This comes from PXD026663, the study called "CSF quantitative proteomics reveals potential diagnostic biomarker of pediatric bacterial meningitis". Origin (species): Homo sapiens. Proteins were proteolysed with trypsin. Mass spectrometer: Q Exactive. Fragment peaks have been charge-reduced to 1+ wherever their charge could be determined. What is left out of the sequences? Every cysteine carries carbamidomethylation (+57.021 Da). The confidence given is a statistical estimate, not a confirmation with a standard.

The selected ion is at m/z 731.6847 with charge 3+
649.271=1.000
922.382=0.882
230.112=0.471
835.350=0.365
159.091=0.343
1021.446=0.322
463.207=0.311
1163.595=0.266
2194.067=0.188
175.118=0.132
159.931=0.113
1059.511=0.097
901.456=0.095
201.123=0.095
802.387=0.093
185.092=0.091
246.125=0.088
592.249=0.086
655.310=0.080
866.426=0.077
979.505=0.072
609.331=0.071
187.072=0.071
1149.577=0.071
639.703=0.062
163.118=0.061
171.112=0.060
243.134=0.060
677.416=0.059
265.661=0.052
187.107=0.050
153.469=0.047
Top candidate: FKDTYFVTGIVSWGEGCAR
Certainty: 99%
Lower-ranked matches: none
Chemical formula: C100H145N25O29S; Calculated monoisotopic mass: 2192.0361 Da; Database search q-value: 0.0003; Protein's organism: Homo sapiens; Precursor neutral mass: 2192.032 Da
Assignments: 175.118 = y1, 463.207 = y4, 592.249 = y5, 649.271 = y6, 835.350 = y7, 922.382 = y8, 1021.446 = y9, 655.310 = b5, 1059.511 = b9, 171.112 = int. GI, 187.072 = int. GE, 187.107 = int. VS, 201.123 = int. VT, 159.091 = imm W